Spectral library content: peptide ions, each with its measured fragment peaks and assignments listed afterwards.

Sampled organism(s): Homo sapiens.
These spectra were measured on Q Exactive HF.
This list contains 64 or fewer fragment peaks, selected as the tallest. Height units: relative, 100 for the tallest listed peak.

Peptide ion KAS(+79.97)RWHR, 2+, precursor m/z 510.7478
<peaks>
100.087 : 12.5
102.055 : 10.7
110.072 : 63.9 imm H
110.851 : 8.9
112.088 : 12.1 imm R-NH3
113.478 : 8.2
116.082 : 9.6
122.611 : 9.1
129.055 : 15.1
129.102 : 40.5
130.234 : 10.9
136.062 : 47.7
139.086 : 13.3
140.011 : 12.3
147.112 : 9.0
148.095 : 10.6
152.057 : 10.0
152.958 : 8.4
155.118 : 17.1
167.082 : 14.1
169.134 : 16.4
173.128 : 22.1
175.119 : 100.0 y1+
179.199 : 10.0
183.113 : 13.2 b2-NH3+
187.107 : 11.9
187.144 : 13.7
194.661 : 10.7
198.171 : 9.7
201.123 : 18.8
215.681 : 20.1
229.696 : 8.1
238.155 : 28.3
252.134 : 36.1
266.150 : 23.0
274.116 : 9.7
303.674 : 18.3
310.188 : 12.5
312.178 : 19.5 y2+
323.674 : 18.6
325.685 : 9.3
331.672 : 10.4
350.111 : 17.6 b3-NH3+
361.700 : 10.2
366.187 : 21.3
380.217 : 13.9
381.200 : 13.7
399.676 : 12.2
418.244 : 10.7
420.687 : 18.9
421.181 : 11.1
425.261 : 39.6 b4-H3PO4+
429.693 : 50.7
458.747 : 12.1
461.692 : 18.8
488.299 : 14.4
619.367 : 65.4
621.382 : 13.4
716.386 : 10.2
797.801 : 9.9
819.486 : 10.4
</peaks>
Chance of being right: 99%

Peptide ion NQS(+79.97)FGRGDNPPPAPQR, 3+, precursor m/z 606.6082
<peaks>
102.055 : 17.0
107.772 : 10.1
110.072 : 19.4
112.087 : 13.6 imm R-NH3
115.051 : 9.4
122.621 : 13.7
129.102 : 100.0
130.087 : 14.3
130.098 : 11.8
132.077 : 11.4
136.062 : 23.6
137.039 : 9.8
141.102 : 12.2
144.081 : 11.1
153.103 : 15.1
175.119 : 45.2 y1+
194.689 : 8.9
195.076 : 10.9
213.088 : 10.1
213.125 : 10.2
226.082 : 9.9 b2-NH3+
226.119 : 14.1
230.794 : 12.0
239.095 : 17.7
240.134 : 15.7
248.740 : 8.7
253.568 : 9.3
304.291 : 8.6
326.658 : 9.3
333.190 : 22.3 y6++
337.637 : 9.4
362.124 : 11.7
381.716 : 15.6 y7++
388.392 : 9.0
400.229 : 11.4 y3+
428.271 : 10.7
448.243 : 12.2
457.263 : 23.4
531.933 : 12.1
558.054 : 16.4
558.305 : 17.0
568.319 : 80.9 y5+
600.988 : 13.9
665.371 : 54.8 y6+
691.348 : 10.7
704.854 : 11.7 y13++
739.369 : 29.7 y14-H3PO4++
739.870 : 29.9 y14-H3PO4++ isotope
762.423 : 18.3 y7+
808.892 : 12.7
817.891 : 12.0
876.462 : 11.8 y8+
958.411 : 18.8 b9-H3PO4+
</peaks>
Chance of being right: 99%

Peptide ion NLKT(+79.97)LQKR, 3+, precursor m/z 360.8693
<peaks>
102.055 : 23.4
103.584 : 12.9
106.332 : 14.1
110.072 : 53.2
112.087 : 25.1 imm R-NH3
129.103 : 100.0
147.114 : 19.9
153.344 : 15.8
154.613 : 15.0
175.119 : 94.9 y1+
180.982 : 15.4
185.081 : 26.7
189.106 : 27.0
207.171 : 16.5
222.510 : 15.4
222.609 : 15.9
230.475 : 15.9
265.895 : 26.7
269.124 : 36.1 b4++
283.905 : 18.4
286.151 : 40.1
296.173 : 22.1
309.881 : 17.4
330.147 : 18.5
338.805 : 18.4
343.015 : 32.7
344.994 : 29.7
346.975 : 20.3
350.819 : 15.7
357.978 : 18.9
378.247 : 21.6 y6-H3PO4++
416.890 : 17.7
434.790 : 30.6 y7-H3PO4++
460.329 : 16.9
507.269 : 18.9
509.461 : 18.2
525.273 : 16.8
544.358 : 30.5 y4+
555.975 : 17.3
627.394 : 43.2 y5-H3PO4+
659.428 : 18.2
713.348 : 16.5
</peaks>
Chance of being right: 99%